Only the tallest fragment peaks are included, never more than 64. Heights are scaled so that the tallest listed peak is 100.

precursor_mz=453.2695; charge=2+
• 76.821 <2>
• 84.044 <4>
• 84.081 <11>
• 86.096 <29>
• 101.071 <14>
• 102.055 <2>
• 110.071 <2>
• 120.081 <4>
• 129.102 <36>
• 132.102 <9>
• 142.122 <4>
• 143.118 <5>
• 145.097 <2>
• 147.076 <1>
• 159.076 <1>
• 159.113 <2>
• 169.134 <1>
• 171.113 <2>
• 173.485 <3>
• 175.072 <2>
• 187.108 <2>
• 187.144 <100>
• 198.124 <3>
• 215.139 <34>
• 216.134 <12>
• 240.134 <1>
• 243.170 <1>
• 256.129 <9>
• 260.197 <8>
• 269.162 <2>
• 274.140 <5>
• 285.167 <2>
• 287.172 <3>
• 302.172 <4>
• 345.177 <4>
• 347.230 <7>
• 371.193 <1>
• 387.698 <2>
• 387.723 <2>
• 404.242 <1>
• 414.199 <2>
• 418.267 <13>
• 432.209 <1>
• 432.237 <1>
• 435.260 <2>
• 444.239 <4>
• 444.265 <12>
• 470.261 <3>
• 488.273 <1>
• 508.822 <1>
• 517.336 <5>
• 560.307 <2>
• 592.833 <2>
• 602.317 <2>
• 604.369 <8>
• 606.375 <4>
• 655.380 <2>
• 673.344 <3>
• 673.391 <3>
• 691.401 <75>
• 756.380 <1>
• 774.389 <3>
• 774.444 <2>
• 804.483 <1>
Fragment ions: 84.081 imm(K-NH3); 86.096 imm(L/I); 132.102 y1; 143.118 internal VA-CO; 147.076 internal SS-CO; 159.076 internal AS; 159.113 internal SV-CO; 171.113 internal VA; 175.072 internal SS; 187.108 internal SV; 187.144 a2; 198.124 internal SK-H2O; 215.139 b2; 216.134 internal SK; 243.170 y2-NH3; 256.129 internal SSV-H2O; 260.197 y2; 269.162 internal ASK-H2O; 274.140 internal SSV; 287.172 internal ASK; 302.172 b3; 345.177 internal SSVA; 347.230 y3; 371.193 b4-H2O; 387.723 b8^2; 418.267 y4; 444.265 p-H2O^2; 470.261 b5-H2O; 488.273 b5; 517.336 y5; 604.369 y6; 673.391 y7-H2O; 691.401 y7; 774.444 b8; 804.483 y8
Peptide matches: {"TLSSVASKL": "99%"}
Modifications: none; Formula: C39H72N10O14; Precursor error: +1.7 ppm; Bond coverage: 8 of 8; From protein: E3 ubiquitin-protein ligase UBR5 (UBR5, O95071); Species: Homo sapiens; Residues whose order the peaks leave open: none

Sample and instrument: Organism of origin: Homo sapiens. The study characterises the HLA class I immunopeptidome of an Ewing sarcoma cell line expressing HLA-A*02:01 to find presented epitopes of the tumour-associated antigen LOXHD1. Cells were analysed before and after interferon gamma exposure, and the eluted peptides were fractionated into pools before LC-MS. Sample conditions: run type: fraction series; strain: SK-N-MC expressing HLA-A*02:01; material: cells; health: Ewing sarcoma; treatment: interferon gamma; dose: 100 IU/mL; time: 24 h; extract: HLA class I peptides (bb7.2 immunoprecipitation); fraction: 8. The peptides were measured without protease digestion. Run on Orbitrap Fusion, fragmented with HCD.